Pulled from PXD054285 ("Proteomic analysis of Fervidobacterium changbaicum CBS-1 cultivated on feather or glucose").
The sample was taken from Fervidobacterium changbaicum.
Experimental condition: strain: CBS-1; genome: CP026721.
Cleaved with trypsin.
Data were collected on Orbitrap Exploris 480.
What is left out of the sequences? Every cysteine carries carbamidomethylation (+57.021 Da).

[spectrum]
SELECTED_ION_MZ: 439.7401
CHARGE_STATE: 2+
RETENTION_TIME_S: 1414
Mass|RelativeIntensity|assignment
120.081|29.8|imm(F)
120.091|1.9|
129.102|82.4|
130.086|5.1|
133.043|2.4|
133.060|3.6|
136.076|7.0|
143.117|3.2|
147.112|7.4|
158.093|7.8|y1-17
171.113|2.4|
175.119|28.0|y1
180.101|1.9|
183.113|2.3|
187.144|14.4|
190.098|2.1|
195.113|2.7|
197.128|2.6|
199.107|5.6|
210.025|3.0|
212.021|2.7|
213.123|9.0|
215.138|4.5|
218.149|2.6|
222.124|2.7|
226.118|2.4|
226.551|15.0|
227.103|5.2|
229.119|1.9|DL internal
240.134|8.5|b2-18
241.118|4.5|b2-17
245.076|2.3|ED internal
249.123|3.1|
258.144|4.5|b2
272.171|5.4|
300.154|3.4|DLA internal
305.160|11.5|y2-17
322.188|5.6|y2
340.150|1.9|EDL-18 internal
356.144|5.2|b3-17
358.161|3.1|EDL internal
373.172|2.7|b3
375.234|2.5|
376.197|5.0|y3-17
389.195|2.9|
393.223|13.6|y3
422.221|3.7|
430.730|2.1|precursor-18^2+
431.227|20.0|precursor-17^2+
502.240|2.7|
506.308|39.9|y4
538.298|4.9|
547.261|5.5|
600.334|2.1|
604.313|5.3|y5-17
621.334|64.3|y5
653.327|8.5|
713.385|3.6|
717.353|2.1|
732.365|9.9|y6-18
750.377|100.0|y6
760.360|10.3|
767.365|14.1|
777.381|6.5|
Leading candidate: KEDLAFR (prob. 0.99)
PTMs: none | Formula: C39H63N11O12 | Calculated mass: 877.4658 Da | From protein: Diguanylate cyclase (CBS1_03215, A0ABX5QQU9) | Location: 695-701 | Order not shown by the fragments: none
Another precursor seems to contribute: INDYTVR (2+), giving y3 (375.234); y4 (538.298); y5 (653.327); y6 (767.365)